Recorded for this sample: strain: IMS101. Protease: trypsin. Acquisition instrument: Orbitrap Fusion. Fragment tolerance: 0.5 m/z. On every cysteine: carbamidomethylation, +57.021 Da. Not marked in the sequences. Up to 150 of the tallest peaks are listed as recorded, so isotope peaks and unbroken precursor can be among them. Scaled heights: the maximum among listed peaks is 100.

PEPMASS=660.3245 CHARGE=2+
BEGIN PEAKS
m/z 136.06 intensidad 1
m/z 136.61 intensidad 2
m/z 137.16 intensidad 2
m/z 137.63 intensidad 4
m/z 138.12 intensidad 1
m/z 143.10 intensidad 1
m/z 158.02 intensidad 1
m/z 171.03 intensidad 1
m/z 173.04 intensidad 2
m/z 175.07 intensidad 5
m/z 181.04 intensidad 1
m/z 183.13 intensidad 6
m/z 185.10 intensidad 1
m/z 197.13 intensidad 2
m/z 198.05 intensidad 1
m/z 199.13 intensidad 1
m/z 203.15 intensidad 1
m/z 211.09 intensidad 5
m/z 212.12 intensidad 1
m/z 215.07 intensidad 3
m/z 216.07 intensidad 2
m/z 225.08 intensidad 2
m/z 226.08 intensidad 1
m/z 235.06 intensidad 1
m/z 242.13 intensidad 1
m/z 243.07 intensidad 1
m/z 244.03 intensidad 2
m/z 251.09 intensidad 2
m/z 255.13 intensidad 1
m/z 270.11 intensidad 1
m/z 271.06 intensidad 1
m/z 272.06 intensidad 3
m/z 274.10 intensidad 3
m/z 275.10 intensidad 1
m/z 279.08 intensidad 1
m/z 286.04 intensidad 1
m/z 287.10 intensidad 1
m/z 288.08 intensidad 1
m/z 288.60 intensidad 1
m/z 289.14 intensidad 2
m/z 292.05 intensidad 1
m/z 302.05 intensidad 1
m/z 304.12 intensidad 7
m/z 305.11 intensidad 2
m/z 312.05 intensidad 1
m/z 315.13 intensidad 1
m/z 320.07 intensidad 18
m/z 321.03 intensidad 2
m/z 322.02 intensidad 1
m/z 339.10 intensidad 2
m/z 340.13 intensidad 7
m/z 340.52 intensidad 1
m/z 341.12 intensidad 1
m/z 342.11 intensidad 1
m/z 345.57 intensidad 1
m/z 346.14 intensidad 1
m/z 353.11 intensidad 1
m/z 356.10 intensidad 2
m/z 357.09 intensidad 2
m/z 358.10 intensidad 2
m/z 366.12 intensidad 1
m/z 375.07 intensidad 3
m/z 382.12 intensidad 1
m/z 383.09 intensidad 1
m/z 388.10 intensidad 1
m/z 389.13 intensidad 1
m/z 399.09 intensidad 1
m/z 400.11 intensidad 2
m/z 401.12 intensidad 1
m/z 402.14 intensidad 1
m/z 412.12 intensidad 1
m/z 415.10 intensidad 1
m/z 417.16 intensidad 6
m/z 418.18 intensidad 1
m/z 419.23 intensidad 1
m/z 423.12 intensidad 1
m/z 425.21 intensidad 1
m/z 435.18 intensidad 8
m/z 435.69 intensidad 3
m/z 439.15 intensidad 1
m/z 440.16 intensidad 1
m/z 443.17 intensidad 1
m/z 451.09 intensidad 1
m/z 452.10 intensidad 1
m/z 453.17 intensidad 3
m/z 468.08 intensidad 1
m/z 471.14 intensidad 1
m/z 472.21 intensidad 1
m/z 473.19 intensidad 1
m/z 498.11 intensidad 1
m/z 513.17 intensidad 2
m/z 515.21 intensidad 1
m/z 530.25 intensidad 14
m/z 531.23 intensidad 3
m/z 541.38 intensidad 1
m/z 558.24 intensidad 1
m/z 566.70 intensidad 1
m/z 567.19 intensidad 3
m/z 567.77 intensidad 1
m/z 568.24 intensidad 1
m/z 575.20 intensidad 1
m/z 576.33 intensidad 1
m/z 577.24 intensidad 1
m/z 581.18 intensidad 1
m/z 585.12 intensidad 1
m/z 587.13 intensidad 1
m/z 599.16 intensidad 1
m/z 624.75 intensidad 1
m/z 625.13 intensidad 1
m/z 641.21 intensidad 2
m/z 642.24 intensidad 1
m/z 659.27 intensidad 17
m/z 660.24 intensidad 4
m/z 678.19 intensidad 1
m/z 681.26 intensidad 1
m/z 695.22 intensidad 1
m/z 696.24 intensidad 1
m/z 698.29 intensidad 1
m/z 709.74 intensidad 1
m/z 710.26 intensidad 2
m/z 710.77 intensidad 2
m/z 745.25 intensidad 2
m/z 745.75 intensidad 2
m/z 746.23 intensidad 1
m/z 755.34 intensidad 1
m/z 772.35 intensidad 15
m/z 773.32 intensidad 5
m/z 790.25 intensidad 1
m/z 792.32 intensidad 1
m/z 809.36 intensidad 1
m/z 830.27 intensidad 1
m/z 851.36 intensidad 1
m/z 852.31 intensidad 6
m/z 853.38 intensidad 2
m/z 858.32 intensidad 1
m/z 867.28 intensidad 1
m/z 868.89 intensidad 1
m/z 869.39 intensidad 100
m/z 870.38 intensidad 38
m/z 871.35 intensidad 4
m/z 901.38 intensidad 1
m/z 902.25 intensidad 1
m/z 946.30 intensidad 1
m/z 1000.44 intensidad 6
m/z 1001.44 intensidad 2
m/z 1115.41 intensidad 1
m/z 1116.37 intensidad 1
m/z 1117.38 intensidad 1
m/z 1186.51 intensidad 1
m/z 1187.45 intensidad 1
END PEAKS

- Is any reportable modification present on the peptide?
  No, none.

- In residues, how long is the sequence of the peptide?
  Number of residues: 11.

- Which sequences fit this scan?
  * GDFMPLEIQNR (99%)

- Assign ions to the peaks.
  175.07 (y1), 289.14 (y2), 417.16 (y3), 530.25 (y4), 772.35 (y6), 869.39 (y7), 435.18 (y7 2+), 1000.44 (y8), 173.04 (b2), 320.07 (b3), 272.06 (y2-NH3), 400.11 (y3-NH3), 852.31 (y7-NH3), 418.18 (y3 isotope), 531.23 (y4 isotope), 773.32 (y6 isotope), 853.38 (y7-NH3 isotope), 870.38 (y7 isotope), 1001.44 (y8 isotope)

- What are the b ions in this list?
  b2 and b3.

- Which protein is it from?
  Glucose-methanol-choline oxidoreductase (Tery_0275, Q119R7), residues 39 to 49.